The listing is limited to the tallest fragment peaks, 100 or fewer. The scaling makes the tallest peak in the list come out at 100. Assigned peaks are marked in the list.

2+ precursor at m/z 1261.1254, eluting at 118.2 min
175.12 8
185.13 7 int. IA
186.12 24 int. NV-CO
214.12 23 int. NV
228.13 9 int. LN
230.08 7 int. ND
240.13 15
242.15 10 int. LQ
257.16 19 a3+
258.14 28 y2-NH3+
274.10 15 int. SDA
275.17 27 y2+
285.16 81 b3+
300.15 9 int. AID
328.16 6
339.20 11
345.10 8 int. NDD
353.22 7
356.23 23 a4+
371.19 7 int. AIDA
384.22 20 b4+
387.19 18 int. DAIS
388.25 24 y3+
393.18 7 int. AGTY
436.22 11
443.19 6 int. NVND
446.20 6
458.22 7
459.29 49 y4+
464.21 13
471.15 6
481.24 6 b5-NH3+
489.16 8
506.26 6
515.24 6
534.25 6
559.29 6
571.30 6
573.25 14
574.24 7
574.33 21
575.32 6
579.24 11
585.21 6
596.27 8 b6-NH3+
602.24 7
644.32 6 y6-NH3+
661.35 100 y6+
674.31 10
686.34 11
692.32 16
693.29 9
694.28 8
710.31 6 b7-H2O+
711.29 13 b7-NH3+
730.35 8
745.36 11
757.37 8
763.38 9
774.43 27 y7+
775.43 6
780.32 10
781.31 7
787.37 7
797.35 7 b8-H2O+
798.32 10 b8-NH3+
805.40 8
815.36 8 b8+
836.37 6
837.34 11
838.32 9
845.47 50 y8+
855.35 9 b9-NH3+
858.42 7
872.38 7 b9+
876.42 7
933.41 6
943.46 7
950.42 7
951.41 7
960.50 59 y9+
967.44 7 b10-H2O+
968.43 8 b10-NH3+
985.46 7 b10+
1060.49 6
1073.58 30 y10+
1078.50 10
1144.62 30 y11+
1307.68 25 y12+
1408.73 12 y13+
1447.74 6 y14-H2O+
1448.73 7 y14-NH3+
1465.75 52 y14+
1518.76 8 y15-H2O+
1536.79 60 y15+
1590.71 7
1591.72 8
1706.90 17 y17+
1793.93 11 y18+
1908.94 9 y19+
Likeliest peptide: GLNVNDDSGIAGTYAIDAISDALQK
Match confidence: 0.99
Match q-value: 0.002
Observed mass: 2520.236 Da
Residues the ladder does not order: G1-N3, N5-D6, S20-D21, Q24-K25

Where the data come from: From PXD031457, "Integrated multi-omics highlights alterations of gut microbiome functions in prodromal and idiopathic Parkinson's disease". The sample: organism: human gut metagenome; material: feces. The protease used was trypsin. Measurements were performed with Q Exactive HF as the instrument.